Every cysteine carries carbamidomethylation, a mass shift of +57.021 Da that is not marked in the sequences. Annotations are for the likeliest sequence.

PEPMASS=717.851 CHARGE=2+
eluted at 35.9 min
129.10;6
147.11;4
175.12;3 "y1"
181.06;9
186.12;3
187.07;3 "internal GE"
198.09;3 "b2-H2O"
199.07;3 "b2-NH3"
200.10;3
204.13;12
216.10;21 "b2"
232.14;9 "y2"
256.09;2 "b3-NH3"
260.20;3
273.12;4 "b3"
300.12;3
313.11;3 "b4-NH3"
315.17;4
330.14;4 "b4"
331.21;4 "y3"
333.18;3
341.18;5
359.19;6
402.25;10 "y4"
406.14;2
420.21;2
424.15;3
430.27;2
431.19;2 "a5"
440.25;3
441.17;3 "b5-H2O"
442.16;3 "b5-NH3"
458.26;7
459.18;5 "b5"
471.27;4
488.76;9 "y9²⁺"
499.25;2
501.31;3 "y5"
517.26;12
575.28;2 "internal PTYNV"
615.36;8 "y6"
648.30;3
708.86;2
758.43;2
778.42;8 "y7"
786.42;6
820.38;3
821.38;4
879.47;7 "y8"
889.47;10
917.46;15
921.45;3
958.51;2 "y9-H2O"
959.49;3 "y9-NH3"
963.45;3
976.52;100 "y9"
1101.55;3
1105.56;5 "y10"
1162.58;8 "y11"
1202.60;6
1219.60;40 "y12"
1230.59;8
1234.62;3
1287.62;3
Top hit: SQGGEPTYNVAVGR, secure, 99%
Modifications: none; Chemical formula: C60H95N19O22; Monoisotopic mass: 1433.6899 Da; Explained intensity: 62%; Bond coverage: 12 of 13; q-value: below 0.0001; Source protein: Profilin-2 (PFN2, P35080); Protein positions: 92-105; Species: Homo sapiens; Order not shown by the fragments: S1-Q2
Apparently also in the isolation window: ISNRPAFMPSEGK (2+, m/z 717.36): y1 147.11, y2 204.13, b3 315.17, y3 333.18, y4 420.21, b4 471.27, y5 517.26, y6 648.30, b7 786.42, b8 917.46, y9 963.45, b10 1101.55, b11 1230.59, b12 1287.62

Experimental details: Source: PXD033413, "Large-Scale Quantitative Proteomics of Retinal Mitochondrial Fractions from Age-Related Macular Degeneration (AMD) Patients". Taxonomy: Homo sapiens. Conditions of this sample: material: retinal pigment epithelium, organelle-enriched fraction; clinical group: no AMD (Minnesota Grading System stage 1). Digestion: trypsin. The peptides were measured on Orbitrap Fusion Lumos.